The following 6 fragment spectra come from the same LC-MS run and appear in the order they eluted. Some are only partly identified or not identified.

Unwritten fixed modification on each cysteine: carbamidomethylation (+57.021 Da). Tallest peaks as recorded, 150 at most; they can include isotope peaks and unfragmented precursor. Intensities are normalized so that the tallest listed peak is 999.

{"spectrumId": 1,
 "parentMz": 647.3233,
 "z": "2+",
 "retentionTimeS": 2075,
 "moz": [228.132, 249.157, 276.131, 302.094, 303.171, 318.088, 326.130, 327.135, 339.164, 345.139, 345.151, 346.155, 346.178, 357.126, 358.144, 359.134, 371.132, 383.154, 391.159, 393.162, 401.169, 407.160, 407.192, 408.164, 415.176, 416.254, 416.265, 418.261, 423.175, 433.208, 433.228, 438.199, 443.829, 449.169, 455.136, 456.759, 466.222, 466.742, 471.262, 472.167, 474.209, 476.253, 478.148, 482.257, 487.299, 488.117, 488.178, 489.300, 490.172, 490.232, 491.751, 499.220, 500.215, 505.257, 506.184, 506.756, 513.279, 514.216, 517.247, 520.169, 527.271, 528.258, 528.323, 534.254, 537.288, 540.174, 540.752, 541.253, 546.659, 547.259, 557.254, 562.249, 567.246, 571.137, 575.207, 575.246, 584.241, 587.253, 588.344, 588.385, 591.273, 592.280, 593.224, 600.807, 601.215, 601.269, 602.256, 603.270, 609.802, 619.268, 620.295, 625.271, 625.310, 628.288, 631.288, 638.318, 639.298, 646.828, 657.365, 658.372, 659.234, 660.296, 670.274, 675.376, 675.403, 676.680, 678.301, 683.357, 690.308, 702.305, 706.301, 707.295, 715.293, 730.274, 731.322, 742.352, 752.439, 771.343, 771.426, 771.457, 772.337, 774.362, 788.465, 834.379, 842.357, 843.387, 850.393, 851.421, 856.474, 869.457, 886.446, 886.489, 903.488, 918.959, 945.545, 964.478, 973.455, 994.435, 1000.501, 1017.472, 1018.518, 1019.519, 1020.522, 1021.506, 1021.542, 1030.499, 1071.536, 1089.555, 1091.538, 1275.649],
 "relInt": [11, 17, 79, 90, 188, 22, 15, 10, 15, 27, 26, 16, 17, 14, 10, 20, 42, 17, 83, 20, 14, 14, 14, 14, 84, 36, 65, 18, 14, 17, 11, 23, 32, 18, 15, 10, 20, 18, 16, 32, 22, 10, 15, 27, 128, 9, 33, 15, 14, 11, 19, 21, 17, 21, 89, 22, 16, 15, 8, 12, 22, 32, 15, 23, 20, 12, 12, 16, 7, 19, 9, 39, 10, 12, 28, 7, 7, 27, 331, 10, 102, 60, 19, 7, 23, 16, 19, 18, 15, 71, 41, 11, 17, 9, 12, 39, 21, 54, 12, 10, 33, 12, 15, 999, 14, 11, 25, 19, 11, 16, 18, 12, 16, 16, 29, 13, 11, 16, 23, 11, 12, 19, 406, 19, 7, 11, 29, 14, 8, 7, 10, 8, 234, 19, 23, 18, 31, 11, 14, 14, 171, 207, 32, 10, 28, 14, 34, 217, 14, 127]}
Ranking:
  GFADDLSTAIQR [0.99]
What each peak is:
- y6, 675.376
- y7, 788.465
- y5, 588.344
- y8, 903.488
- y10, 1089.555
- y9 13C, 1019.519
- y2, 303.171
- y9, 1018.518
- y4, 487.299
- a6, 591.273
- b5, 506.184
- b4, 391.159
- b3, 276.131
- b6, 619.268
- y3, 416.265
- a6 13C, 592.280
- prec-H2O++, 638.318
- y10-H2O, 1071.536
- b5-H2O, 488.178
- y9 13C2, 1020.522
- b10-H2O, 973.455
- y7-NH3, 771.426
- b7, 706.301
- b6-H2O, 601.269
- y11-H2O++, 609.802
- y9-H2O, 1000.501
- y6-H2O, 657.365
- y6-H2O 13C, 658.372
- y8-NH3, 886.446

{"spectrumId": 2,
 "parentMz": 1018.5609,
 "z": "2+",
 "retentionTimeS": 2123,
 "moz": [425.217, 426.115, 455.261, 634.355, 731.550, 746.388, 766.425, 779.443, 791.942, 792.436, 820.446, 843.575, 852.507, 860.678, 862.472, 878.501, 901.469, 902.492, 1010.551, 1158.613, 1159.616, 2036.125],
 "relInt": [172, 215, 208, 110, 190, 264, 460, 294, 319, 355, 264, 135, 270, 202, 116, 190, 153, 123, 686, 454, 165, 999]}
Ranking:
  LLNNPVQVSVAPQATTVER [0.60]
What each peak is:
- prec, 2036.125
- y11, 1158.613
- b7, 779.443
- b4, 455.261
- b8, 878.501
- internal NNPV, 425.217
- y11 13C, 1159.616
- y8, 901.469
- b6-NH3, 634.355

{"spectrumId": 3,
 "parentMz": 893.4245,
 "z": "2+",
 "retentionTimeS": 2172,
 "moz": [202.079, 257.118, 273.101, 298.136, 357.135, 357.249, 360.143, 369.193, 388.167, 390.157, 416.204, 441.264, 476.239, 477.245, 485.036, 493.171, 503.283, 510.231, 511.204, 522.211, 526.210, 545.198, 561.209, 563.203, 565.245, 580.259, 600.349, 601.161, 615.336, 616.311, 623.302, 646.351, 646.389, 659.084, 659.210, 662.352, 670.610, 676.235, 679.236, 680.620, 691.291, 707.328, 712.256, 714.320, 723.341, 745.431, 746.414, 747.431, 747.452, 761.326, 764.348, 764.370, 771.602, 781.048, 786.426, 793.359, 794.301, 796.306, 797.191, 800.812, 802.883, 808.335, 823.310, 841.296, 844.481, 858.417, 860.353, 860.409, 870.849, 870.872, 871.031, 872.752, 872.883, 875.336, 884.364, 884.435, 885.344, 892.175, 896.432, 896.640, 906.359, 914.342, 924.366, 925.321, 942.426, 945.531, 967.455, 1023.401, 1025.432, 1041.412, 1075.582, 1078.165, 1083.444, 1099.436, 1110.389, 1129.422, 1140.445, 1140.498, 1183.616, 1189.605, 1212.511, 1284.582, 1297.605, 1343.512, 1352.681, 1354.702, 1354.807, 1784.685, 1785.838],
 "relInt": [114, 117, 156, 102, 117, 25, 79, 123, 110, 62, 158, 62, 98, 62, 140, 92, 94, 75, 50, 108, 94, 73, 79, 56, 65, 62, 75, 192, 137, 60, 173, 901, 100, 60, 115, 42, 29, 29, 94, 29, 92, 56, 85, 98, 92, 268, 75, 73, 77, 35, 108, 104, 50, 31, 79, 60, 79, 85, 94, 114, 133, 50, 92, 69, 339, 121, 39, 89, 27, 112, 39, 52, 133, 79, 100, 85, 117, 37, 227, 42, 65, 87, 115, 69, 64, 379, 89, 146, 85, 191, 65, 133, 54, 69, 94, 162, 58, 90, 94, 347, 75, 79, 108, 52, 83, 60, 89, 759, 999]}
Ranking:
  SGGMTYDQ[+0.9840]TVVGLDVSR [0.99]
What each peak is:
- y6, 646.351
- y9, 945.531
- y11, 1189.605
- y8, 844.481
- y7, 745.431
- b10, 1041.412
- b10-H2O, 1023.401
- b3, 202.079
- y4, 476.239
- b11, 1140.498
- b7, 712.256
- y12, 1352.681
- b8, 841.296
- b9-NH3, 925.321
- y4 13C, 477.245

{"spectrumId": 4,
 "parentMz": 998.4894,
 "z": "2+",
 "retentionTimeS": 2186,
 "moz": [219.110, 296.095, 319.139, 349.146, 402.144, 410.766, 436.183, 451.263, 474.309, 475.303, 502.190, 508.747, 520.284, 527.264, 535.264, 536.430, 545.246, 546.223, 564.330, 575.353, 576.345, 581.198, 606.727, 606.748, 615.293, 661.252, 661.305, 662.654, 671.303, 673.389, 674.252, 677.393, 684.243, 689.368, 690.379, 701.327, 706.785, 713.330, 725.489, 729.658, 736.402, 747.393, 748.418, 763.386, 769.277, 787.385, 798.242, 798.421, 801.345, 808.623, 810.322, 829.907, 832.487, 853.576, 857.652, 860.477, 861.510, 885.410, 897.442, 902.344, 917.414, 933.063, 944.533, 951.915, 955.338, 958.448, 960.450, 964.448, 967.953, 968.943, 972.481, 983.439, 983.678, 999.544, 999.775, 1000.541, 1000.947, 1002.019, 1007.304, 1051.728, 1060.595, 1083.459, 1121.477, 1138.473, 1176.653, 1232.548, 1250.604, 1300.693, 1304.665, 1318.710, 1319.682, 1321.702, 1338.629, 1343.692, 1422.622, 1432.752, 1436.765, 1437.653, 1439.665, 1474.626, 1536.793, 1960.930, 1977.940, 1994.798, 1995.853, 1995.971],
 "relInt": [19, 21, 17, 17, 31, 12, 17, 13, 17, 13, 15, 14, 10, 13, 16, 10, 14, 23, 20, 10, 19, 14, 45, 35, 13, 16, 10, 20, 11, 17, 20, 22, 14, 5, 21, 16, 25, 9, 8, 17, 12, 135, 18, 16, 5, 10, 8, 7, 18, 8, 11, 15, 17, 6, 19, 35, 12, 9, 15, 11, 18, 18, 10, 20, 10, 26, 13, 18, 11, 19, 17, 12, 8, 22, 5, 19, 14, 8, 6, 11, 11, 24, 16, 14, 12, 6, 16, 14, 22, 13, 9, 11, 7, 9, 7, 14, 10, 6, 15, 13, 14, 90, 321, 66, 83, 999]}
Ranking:
  QYGNTNGSNSLLGDTSLVR [0.90]
What each peak is:
- prec, 1995.971
- y7, 747.393
- y8, 860.477
- b5-H2O, 546.223
- y6, 690.379
- b3, 349.146
- y4, 474.309
- b6-NH3, 661.252
- y14, 1432.752
- y13-H2O, 1300.693
- y13, 1318.710
- y10, 1060.595
- y5, 575.353
- b12-NH3, 1232.548

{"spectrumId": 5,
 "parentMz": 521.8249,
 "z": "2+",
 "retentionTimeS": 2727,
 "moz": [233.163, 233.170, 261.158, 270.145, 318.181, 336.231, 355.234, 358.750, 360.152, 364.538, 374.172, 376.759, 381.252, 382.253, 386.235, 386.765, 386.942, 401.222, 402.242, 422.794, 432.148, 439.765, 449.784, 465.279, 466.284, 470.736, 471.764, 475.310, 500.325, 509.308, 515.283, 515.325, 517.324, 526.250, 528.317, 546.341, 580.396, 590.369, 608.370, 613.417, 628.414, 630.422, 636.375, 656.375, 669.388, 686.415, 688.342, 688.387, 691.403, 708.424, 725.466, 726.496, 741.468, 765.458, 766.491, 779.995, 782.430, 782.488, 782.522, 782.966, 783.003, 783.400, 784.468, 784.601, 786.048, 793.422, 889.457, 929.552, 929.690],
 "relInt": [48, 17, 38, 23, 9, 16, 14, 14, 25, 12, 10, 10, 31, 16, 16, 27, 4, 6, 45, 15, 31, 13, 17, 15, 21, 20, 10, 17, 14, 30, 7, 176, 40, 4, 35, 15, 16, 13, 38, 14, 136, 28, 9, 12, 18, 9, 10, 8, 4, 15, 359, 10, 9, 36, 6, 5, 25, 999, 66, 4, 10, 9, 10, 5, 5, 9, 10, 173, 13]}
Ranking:
  IFGPLLQVR [0.99]
What each peak is:
- y7, 782.488
- y6, 725.466
- y4, 515.325
- y8, 929.552
- y5, 628.414
- a2, 233.163
- y3, 402.242
- b2, 261.158
- y7-NH3, 765.458
- b5, 528.317
- y8++, 465.279
- y6-NH3, 708.424
- internal LLQ, 355.234
- b3, 318.181

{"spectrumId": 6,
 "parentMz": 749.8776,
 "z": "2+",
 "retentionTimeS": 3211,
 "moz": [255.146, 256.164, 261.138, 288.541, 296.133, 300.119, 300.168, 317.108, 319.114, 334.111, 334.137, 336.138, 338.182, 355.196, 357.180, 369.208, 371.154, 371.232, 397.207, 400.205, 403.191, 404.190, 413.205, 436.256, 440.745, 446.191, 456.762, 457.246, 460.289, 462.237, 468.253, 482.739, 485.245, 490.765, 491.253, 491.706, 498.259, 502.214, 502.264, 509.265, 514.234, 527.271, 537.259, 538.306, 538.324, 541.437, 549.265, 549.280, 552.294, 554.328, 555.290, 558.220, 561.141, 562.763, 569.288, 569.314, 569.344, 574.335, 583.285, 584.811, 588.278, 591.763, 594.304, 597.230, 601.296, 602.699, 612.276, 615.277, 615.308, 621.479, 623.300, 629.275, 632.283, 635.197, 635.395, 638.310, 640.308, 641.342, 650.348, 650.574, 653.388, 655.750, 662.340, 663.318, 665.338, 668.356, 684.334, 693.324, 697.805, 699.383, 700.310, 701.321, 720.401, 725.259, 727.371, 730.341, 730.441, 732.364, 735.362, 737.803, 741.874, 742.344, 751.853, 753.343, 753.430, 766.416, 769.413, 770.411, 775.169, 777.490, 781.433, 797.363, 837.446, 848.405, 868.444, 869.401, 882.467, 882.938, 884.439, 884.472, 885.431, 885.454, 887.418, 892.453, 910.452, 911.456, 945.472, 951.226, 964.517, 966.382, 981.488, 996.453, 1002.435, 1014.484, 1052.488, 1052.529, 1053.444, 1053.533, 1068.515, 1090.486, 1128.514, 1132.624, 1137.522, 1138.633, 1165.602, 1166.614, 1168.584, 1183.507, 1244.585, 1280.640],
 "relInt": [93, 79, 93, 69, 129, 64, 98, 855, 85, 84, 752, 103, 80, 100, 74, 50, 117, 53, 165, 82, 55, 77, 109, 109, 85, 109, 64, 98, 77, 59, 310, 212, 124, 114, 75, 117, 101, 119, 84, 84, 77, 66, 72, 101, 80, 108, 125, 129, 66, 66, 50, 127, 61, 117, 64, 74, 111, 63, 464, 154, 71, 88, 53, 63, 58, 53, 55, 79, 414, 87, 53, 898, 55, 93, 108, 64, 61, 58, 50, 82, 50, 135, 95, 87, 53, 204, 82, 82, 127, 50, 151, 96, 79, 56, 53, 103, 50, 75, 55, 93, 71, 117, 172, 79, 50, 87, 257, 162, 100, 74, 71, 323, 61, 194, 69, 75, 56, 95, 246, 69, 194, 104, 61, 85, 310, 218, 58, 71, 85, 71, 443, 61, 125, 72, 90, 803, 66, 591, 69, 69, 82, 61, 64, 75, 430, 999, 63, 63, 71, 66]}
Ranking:
  AIAPSDLTDPALWE [0.99]
What each peak is:
- internal PSDLTD, 629.275
- b11, 1052.529
- y2, 334.137
- b11 13C, 1053.533
- b10, 981.488
- b12, 1165.602
- y5, 615.308
- b8, 769.413
- b9, 884.439
- b7, 668.356
- internal DPAL, 397.207
- b8 13C, 770.411
- internal APSD, 371.154
- internal PSDL, 413.205
- y6, 730.341
- y10-H2O, 1128.514
- b3, 256.164
- b6-H2O, 537.259
- internal PSD, 300.119
- b7-H2O, 650.348

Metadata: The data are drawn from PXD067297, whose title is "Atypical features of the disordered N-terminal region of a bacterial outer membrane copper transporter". The sample was sourced from Caulobacter vibrioides NA1000. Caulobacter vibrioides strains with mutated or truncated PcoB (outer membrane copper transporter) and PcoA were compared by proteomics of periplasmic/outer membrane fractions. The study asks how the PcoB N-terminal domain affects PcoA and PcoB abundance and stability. Sample conditions: strain: NA1000; medium: PYE. Enzyme used for proteolysis: trypsin. Acquisition was done on timsTOF Pro.